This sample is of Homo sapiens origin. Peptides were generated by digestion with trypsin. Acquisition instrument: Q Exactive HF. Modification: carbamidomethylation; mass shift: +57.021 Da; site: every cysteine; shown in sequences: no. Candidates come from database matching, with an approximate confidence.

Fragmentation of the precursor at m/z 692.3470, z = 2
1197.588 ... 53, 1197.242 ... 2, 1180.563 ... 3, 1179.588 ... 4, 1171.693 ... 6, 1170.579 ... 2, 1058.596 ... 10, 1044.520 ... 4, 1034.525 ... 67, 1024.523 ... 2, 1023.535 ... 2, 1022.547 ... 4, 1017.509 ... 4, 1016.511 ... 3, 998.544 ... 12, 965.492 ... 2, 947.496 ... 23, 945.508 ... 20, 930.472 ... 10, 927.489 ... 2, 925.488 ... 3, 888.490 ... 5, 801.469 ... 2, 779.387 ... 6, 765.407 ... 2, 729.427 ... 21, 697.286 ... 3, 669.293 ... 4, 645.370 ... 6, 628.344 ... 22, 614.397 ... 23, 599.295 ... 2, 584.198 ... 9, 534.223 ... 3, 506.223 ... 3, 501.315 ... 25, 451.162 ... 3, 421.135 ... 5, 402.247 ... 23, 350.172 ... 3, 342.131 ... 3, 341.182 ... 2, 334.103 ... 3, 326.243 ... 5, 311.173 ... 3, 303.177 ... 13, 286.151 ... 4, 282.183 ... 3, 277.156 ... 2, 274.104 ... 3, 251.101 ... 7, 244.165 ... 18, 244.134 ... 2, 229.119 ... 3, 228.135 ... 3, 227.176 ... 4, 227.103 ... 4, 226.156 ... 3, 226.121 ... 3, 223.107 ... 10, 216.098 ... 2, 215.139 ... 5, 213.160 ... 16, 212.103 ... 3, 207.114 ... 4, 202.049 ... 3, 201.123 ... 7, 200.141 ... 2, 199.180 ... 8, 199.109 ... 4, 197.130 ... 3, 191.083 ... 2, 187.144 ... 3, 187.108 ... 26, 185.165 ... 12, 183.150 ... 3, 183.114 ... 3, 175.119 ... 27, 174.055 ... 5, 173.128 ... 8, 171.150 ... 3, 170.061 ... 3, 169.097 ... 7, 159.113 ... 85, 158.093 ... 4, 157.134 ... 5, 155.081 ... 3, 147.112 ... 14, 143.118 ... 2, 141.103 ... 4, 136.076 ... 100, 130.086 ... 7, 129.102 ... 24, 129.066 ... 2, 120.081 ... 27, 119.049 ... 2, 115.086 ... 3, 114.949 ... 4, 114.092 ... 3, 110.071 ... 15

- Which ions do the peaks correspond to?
  y1 175.12, y2 303.18, y3 402.25, y4 501.32, y5 614.40, y6 729.43, y7 947.50, y8 1034.53, y9 1197.59, y9^2 599.30, b2 187.11, b3 350.17, y1-NH3 158.09, y2-NH3 286.15, y7-NH3 930.47, y8-H2O 1016.51, y8-NH3 1017.51, y9-H2O 1179.59, y9-NH3 1180.56, b2-H2O 169.10, a2 159.11, int(IV-CO) 185.17, int(VQ-CO) 200.14, int(DI-CO) 201.12, int(IV) 213.16, int(YS-CO) 223.11, int(VQ) 228.14, int(DI) 229.12, int(YS) 251.10, int(W(+31.99)D) 334.10, int(SW(+31.99)D) 421.14, int(YSW(+31.99)D) 584.20, immonium Y 136.08

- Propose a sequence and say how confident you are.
  SVYSW(+31.99)DIVVQR
Est. probability: 90%
Runners-up: none close

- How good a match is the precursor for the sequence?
  The calculated m/z comes out at 692.3488, for an error of -2.6 ppm.